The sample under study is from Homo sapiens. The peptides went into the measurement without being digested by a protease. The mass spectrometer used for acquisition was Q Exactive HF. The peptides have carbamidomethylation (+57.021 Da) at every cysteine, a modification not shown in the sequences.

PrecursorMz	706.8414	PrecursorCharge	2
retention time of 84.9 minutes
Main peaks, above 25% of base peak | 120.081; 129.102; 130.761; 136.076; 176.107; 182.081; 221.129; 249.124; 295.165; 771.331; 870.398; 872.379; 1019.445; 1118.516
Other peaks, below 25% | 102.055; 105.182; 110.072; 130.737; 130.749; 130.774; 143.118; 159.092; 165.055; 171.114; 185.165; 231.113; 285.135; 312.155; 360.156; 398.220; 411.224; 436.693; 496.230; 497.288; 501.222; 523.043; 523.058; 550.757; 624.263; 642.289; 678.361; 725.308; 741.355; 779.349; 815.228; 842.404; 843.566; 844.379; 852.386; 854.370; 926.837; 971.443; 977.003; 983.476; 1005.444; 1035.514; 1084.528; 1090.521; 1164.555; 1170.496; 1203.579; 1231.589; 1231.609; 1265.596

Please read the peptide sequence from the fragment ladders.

The precursor appears at m/z 706.8414 with charge 2+; its neutral mass is 1411.668 Da.

Reading from the C-terminal end, the y series starts at water plus a proton (19.018):
y1 182.081: +163.063 = Y
y2 295.165: +113.084 = L/I
y 678.361: +383.196 = a stretch that the mass alone does not identify
y 1035.514: +357.153 = a stretch that the mass alone does not identify
y 1164.555: +129.041 = E
y 1265.596: +101.041 = T
Last y -> MH+ (whole peptide): 147.08 = F

Start at 1.007 (a proton) and follow the b series from the N-terminus:
b2 249.124: +248.117 = tentatively F + T, order unknown
b 872.379: +623.255 = a stretch that the mass alone does not identify
b 1019.445: +147.066 = F
b 1118.516: +99.071 = V
b 1231.609: +113.093 = L/I
Subtract the last b ion from the whole peptide (MH+, less water): 163.06 = Y

b 872.379 plus y 678.361 differs from the neutral mass plus two protons by 137.06 = H

Reading, N- to C-terminus: FTE(357.153 Da)HFVLY (unresolved stretches are given as masses). Each L may be isoleucine.

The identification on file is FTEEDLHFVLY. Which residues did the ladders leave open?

Gap 357.153 -> EDL (357.154)
The peptide's calculated mass is 1411.666 Da.

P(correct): 0.99
Fragment matches: 182.081 = y1 | 295.165 = y2 | 678.361 = y5 | 1035.514 = y8 | 1164.555 = y9 | 1265.596 = y10 | 249.124 = b2 | 872.379 = b7 | 436.693 = b7(2+) | 1019.445 = b8 | 1118.516 = b9 | 1231.609 = b10 | 231.113 = b2-18 | 360.156 = b3-18 | 854.370 = b7-18 | 501.222 = b8-18(2+) | 550.757 = b9-18(2+) | 221.129 = a2 | 844.379 = a7 | 1090.521 = a9 | 285.135 = int HF | 398.220 = int LHF | 497.288 = int LHFV | 102.055 = imm E | 110.072 = imm H | 120.081 = imm F | 136.076 = imm Y